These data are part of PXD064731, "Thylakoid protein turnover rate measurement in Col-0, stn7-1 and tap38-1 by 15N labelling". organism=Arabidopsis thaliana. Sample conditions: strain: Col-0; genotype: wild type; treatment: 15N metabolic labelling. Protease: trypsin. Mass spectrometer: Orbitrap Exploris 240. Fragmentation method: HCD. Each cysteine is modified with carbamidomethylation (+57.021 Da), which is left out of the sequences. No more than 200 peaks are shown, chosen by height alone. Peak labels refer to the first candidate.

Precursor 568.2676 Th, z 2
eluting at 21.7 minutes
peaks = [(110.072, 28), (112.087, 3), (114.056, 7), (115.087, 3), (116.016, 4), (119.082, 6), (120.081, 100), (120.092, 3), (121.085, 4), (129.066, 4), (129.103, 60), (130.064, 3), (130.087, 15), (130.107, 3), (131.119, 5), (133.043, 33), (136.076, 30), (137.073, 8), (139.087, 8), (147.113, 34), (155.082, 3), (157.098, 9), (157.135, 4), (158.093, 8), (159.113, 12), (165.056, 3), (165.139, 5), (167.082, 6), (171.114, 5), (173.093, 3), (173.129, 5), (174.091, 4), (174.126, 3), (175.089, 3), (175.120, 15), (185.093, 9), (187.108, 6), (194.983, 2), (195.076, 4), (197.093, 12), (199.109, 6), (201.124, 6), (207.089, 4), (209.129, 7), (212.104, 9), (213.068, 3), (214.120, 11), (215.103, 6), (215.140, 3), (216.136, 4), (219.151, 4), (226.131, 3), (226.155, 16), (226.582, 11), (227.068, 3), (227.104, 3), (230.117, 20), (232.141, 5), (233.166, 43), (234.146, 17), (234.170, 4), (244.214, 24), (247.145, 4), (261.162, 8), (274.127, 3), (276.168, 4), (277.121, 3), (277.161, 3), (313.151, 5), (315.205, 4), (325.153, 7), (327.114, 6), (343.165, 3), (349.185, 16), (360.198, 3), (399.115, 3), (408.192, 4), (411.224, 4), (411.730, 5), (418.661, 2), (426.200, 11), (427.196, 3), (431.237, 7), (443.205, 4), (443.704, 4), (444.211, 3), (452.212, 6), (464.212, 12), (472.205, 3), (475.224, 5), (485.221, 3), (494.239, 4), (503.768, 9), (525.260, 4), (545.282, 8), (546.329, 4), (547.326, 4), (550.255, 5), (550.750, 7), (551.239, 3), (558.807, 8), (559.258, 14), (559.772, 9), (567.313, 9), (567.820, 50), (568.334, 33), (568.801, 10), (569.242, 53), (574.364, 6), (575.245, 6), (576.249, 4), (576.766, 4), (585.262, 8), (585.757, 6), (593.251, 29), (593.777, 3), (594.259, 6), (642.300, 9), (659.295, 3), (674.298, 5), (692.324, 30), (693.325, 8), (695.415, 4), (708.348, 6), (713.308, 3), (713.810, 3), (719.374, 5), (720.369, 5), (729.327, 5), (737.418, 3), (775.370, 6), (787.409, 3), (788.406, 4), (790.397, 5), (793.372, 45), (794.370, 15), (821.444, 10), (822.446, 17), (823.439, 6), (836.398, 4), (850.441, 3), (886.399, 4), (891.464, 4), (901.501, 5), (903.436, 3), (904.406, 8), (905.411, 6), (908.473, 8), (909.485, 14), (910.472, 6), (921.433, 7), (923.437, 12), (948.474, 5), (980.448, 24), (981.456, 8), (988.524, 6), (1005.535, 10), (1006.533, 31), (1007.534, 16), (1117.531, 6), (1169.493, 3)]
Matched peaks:
  175.120 y1
  349.185 y3
  464.212 y4
  593.251 y5
  692.324 y6
  793.372 y7
  921.433 y8
  114.056 b1
  215.103 b2
  343.165 b3
  158.093 y1-NH3
  575.245 y5-H2O
  904.406 y8-NH3
  452.212 y8-H2O++
  197.093 b2-H2O
  325.153 b3-H2O
  426.200 b4-H2O
  187.108 a2
  559.258 precursor-H2O++
  112.087 imm(R-NH3)
  576.249 y5-H2O 13C
  594.259 y5 13C
  693.325 y6 13C
  794.370 y7 13C
  905.411 y8-NH3 13C
Likeliest peptide: [Acetyl]-ATQTVEDSSR
Chance of being right: 0.99
PTMs: acetylation on the N-terminus
Elemental formula: C44H74N14O21
Matched intensity: 19%
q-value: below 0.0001
Source protein: Photosystem II reaction center protein H (psbH, P56780)
Precursor neutral mass: 1134.521 Da
Order not shown by the fragments: none